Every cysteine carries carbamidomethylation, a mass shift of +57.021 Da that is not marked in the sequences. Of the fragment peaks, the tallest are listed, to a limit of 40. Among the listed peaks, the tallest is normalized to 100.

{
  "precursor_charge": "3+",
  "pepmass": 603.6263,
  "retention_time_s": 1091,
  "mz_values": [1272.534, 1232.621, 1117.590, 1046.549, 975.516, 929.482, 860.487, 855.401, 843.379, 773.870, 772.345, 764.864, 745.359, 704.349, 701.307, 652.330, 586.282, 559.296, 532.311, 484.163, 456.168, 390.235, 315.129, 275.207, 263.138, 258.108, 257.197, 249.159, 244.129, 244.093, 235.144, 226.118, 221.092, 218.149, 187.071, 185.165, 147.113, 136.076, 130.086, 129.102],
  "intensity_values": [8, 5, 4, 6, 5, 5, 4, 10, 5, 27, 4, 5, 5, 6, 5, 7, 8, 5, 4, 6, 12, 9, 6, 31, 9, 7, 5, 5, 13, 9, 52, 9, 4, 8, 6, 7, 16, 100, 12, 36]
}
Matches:
  VYGGEADAADKAEAAN[Deamidated]KK, probability 99%
Mods: deamidation on N16
Theoretical neutral mass: 1807.8588 Da
Error: -1.0 ppm
Intensity explained: 82%
Cleavages seen: 13 of 17
Organism: Escherichia coli
Measured neutral mass: 1807.857 Da
Residues whose order the peaks leave open: G4-E5, K11-E13
Labelled peaks: 129.102 is y1-H2O | 130.086 is y1-NH3 | 136.076 is imm(Y) | 147.113 is y1 | 187.071 is int. GE | 221.092 is int. YG | 235.144 is a2 | 244.093 is int. GGE | 244.129 is int. DK | 257.197 is y2-H2O | 258.108 is int. GEA | 263.138 is b2 | 275.207 is y2 | 315.129 is int. GGEA | 390.235 is y3 | 532.311 is y5 | 559.296 is y11++ | 652.330 is y13++ | 745.359 is y15++ | 764.864 is y16-H2O++ | 773.870 is y16++ | 855.401 is y17++ | 860.487 is y8 | 975.516 is y9 | 1046.549 is y10 | 1117.590 is y11 | 1232.621 is y12

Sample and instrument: Taxonomy: Escherichia coli. Digestion enzyme: trypsin. The mass spectrometer used was Q Exactive, with HCD as the fragmentation method.